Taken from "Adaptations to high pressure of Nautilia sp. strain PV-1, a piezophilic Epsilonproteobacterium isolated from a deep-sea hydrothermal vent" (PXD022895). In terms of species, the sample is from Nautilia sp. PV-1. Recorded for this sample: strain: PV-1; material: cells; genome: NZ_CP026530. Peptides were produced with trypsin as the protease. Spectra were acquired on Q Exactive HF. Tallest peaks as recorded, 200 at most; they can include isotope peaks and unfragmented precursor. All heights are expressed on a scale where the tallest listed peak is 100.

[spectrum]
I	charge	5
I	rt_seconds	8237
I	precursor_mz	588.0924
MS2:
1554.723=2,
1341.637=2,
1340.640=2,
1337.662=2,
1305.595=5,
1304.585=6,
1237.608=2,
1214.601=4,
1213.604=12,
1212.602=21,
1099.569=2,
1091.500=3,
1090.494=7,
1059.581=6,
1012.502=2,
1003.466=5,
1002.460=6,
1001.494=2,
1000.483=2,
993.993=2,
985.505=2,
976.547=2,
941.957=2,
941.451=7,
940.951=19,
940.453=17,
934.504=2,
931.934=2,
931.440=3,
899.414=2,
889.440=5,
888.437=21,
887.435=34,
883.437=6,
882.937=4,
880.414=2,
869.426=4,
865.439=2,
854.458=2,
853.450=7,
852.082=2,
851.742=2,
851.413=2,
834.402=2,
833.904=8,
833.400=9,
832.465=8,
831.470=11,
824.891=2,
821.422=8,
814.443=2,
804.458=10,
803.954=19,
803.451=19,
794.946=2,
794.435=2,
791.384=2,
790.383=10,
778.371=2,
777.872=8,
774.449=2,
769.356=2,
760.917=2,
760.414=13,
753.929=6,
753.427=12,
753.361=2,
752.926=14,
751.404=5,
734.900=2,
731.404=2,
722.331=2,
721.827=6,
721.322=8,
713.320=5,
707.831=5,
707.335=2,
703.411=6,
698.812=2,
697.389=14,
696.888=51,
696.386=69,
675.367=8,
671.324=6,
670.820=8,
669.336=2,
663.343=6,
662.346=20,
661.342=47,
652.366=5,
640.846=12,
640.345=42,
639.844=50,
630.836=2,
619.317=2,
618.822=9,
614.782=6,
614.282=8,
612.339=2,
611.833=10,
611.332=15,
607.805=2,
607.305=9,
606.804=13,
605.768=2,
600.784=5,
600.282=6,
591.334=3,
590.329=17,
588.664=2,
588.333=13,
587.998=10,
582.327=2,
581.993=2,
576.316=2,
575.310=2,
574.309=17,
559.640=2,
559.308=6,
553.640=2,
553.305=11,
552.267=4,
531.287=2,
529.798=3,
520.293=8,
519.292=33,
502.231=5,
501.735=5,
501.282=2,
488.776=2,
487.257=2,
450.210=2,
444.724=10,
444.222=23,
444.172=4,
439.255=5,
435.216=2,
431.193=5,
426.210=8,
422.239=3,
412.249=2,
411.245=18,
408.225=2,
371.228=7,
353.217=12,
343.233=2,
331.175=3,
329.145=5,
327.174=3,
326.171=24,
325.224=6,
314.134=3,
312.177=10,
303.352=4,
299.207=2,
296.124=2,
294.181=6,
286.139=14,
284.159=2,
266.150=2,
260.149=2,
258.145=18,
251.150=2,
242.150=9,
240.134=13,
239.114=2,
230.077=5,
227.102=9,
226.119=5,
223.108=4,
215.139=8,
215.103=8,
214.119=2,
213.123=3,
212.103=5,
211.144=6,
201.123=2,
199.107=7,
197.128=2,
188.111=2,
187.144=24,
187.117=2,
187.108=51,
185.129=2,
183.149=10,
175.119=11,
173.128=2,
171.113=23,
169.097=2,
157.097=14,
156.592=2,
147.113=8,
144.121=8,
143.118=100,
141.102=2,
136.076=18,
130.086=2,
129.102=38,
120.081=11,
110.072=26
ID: GLDVNDVTHVFNYHLPLDPESYVHR
Probability correct: 99%
Monoisotopic mass: 2935.4253 Da
Mass error: +0.1 ppm
Explained intensity: 35%
From protein: ATP-dependent RNA helicase DeaD (NAMH_1555, B9L6F6)
Location: 297-321
Precursor neutral mass: 2935.426 Da
Residues whose order the peaks leave open: G1-L2, N5-D6, V7-L15, P16-L17
Ion assignments: 175.119 y1; 312.177 y2; 156.592 y2^2; 411.245 y3; 574.309 y4; 661.342 y5; 331.175 y5^2; 790.383 y6; 887.435 y7; 444.222 y7^2; 1002.460 y8; 501.735 y8^2; 1212.602 y10; 606.804 y10^2; 851.413 y21^3; 171.113 b2; 286.139 b3; 614.282 b6; 869.426 y7-H2O; 435.216 y7-H2O^2; 143.118 a2; 258.145 a3; 296.124 int PES-H2O; 314.134 int PES; 326.171 int PLD; 329.145 int DVN; 439.255 int LPLD; 444.172 int DVND; 552.267 int PLDPE; 713.320 int PESYVH; 110.072 Imm-H; 120.081 Imm-F; 136.076 Imm-Y; 144.121 a2 isotope; 327.174 int PLD isotope; 412.249 y3 isotope; 444.724 y7^2 isotope; 575.310 y4 isotope; 607.305 y10^2 isotope; 607.805 y10^2 2nd isotope; 662.346 y5 isotope; 791.384 y6 isotope; 851.742 y21^3 isotope; 852.082 y21^3 2nd isotope; 888.437 y7 isotope; 889.440 y7 2nd isotope; 1003.466 y8 isotope; 1213.604 y10 isotope; 1214.601 y10 2nd isotope